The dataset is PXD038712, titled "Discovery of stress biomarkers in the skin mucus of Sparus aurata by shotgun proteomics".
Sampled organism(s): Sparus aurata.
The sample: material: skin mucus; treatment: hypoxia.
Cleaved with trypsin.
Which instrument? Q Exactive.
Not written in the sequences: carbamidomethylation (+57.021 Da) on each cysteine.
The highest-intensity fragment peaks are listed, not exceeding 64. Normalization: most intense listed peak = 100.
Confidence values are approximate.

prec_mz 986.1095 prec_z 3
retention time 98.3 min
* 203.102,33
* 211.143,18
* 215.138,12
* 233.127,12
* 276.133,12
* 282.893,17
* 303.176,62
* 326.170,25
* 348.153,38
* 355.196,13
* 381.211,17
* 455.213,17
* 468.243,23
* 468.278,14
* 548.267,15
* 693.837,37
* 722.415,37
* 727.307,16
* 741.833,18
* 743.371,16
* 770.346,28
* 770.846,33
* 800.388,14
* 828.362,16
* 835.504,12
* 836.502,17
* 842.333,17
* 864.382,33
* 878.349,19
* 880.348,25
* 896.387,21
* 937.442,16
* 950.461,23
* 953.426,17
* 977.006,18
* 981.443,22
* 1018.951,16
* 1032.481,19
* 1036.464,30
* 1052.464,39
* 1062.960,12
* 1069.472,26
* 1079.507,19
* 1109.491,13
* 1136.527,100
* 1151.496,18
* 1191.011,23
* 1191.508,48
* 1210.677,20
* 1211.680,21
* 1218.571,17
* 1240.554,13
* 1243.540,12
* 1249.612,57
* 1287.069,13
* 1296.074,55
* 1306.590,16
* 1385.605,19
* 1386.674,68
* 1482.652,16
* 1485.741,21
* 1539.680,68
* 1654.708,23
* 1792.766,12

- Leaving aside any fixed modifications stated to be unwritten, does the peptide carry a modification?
  Yes, the peptide has deamidation on N12.

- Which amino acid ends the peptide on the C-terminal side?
  Lysine (K)

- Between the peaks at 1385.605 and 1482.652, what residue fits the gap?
  A difference of 97.047 is observed; it matches proline (P), residue mass 97.053.

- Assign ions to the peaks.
  381.21 is y3 +YAK, 468.24 is y4 +S, 1036.46 is y9, 1151.50 is y10 +D, 1385.61 is y12 +PH, 1482.65 is y13 +P, 741.83 is y13++, 1539.68 is y14 +G, 770.35 is y14++, 1654.71 is y15 +N[Deamidated], 896.39 is y16++ +H, 1191.01 is y21++, 1296.07 is y23++ +PI, 864.38 is y23+++, 203.10 is b2 +TT, 1052.46 is b9, 1287.07 is y23-H2O++, 348.15 is b3-H2O, 326.17 is int. PID, 455.21 is int. PIDE, 770.85 is y14++ iso1, 1191.51 is y21++ iso1

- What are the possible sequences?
  1. TTYPIDETMIHN[Deamidated]GPPHDSNFGYSYAK (99%)